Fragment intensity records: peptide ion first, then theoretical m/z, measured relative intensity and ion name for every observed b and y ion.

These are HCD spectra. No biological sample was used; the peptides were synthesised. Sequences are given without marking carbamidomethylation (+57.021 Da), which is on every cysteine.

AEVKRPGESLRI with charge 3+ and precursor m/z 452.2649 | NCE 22
201.09,26 = b2
292.68,3 = b5++
300.16,1 = b3
369.72,1 = b7++
434.24,1 = b8++
464.27,9 = y8++
488.32,1 = y4
528.32,37 = y9++
534.30,1 = b10++
577.85,100 = y10++
584.35,1 = b5
642.38,8 = y11++
771.44,2 = y7

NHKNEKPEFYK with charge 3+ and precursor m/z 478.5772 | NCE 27
147.11,30 = y1
252.11,41 = b2
310.18,10 = y2
312.15,1 = b5++
342.17,47 = y5++
376.20,54 = b6++
380.20,6 = b3
406.22,8 = y6++
424.72,2 = b7++
457.24,14 = y3
489.24,6 = b8++
494.25,2 = b4
527.76,13 = y8++
562.78,15 = b9++
586.29,6 = y4
591.81,48 = y9++
623.29,16 = b5
644.31,26 = b10++
660.34,11 = y10++
683.34,100 = y5
751.38,6 = b6
811.43,5 = y6
1054.52,3 = y8

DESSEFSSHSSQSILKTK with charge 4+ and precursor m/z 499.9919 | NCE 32
147.11,28 = y1
245.08,74 = b2
245.17,5 = y4++
248.16,33 = y2
376.26,25 = y3
434.91,5 = y12+++
483.93,16 = y13+++
489.34,53 = y4
564.82,25 = y10++
602.42,8 = y5
608.34,25 = y11++
651.85,58 = y12++
689.46,27 = y6
725.39,100 = y13++
789.91,39 = y14++
833.43,15 = y15++
904.55,6 = y8
991.58,17 = y9

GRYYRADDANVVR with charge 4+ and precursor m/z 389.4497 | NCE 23
137.60,1 = y2++
175.12,29 = y1
187.13,2 = y3++
244.15,1 = y4++
274.19,51 = y2
294.81,1 = b7+++
333.15,1 = b8+++
348.68,1 = b5++
356.83,1 = b9+++
373.26,20 = y3
394.70,1 = y7++
441.71,12 = b7++
487.30,8 = y4
499.23,100 = b8++
534.75,49 = b9++
591.77,47 = b10++
641.30,1 = b11++

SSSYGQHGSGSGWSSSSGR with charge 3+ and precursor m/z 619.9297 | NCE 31
136.07,9 = immonium Y
175.07,23 = b2
175.12,6 = y1
232.14,4 = y2
262.10,3 = b3
290.64,4 = y6++
319.17,8 = y3
406.20,25 = y4
493.24,51 = y5
556.24,2 = y12++
580.27,100 = y6
624.77,22 = y13++
717.31,26 = y15++
747.31,4 = b7
766.35,11 = y7
798.84,23 = y16++
823.37,10 = y8
842.36,52 = y17++
885.87,7 = y18++
967.42,4 = y10
1054.45,4 = y11
1092.43,11 = b12
1111.48,15 = y12
1248.54,3 = y13

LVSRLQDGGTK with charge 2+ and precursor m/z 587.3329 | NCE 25
147.11,23 = y1
362.20,95 = y4
456.29,4 = b4
477.23,5 = y5
481.26,11 = y9++
530.79,6 = y10++
697.44,10 = b6
812.46,100 = b7
926.51,17 = b9
961.51,11 = y9
1027.55,31 = b10

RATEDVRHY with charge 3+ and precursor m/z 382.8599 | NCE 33
182.08,36 = y1
228.15,11 = b2
287.66,57 = y4++
319.14,9 = y2
329.19,13 = b3
414.72,50 = b7++
458.24,25 = b4
475.24,27 = y3
483.25,8 = b8++
573.26,100 = b5
672.33,8 = b6
689.34,24 = y5
828.43,5 = b7

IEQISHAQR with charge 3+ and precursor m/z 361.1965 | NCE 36
175.12,49 = y1
243.13,7 = b2
256.14,40 = y4++
299.66,17 = y5++
303.18,20 = y2
374.21,75 = y3
511.27,35 = y4
598.31,100 = y5
711.39,36 = y6

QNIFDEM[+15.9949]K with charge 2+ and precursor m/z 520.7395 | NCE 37
147.11,20 = y1
243.11,27 = b2
294.15,100 = y2
343.15,1 = y5++
356.19,6 = b3
423.19,18 = y3
538.22,55 = y4
685.29,54 = y5
798.37,11 = y6
894.37,1 = b7
912.41,3 = y7

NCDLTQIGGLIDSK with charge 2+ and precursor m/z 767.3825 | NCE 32
147.11,19 = y1
234.14,38 = y2
275.08,5 = b2
349.17,38 = y3
390.11,48 = b3
462.26,19 = y4
503.19,23 = b4
575.34,4 = y5
604.24,10 = b5
632.36,15 = y6
689.38,100 = y7
732.30,5 = b6
802.47,48 = y8
930.53,23 = y9
1031.57,70 = y10
1144.66,21 = y11
1259.68,3 = y12

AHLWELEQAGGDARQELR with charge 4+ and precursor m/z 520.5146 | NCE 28
175.12,7 = y1
209.10,9 = b2
288.20,16 = y2
319.16,3 = b5++
322.19,16 = b3
334.51,1 = y9+++
351.21,1 = y5++
358.19,3 = y10+++
375.70,3 = b6++
386.72,40 = y6++
440.22,9 = b7++
444.24,3 = y7++
472.75,8 = y8++
501.26,91 = y9++
504.25,3 = b8++
508.27,12 = b4
512.25,3 = b14+++
536.78,100 = y10++
539.77,1 = b9++
545.30,3 = y4
568.28,1 = b10++
600.81,84 = y11++
624.32,1 = y16+++
637.31,48 = b5
665.33,22 = y12++
721.87,3 = y13++
750.39,33 = b6
772.44,2 = y6
786.39,2 = y14++
879.43,15 = y15++
879.44,15 = b7
896.42,1 = b16++
1007.49,3 = b8

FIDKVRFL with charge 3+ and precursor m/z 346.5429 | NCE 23
132.10,3 = y1
261.16,3 = b2
267.67,1 = y4++
279.17,2 = y2
331.72,27 = y5++
376.19,2 = b3
380.23,12 = b6++
389.23,87 = y6++
435.27,19 = y3
445.78,100 = y7++
453.76,1 = b7++
504.28,1 = b4
534.34,36 = y4
662.43,17 = y5
759.45,1 = b6
777.46,24 = y6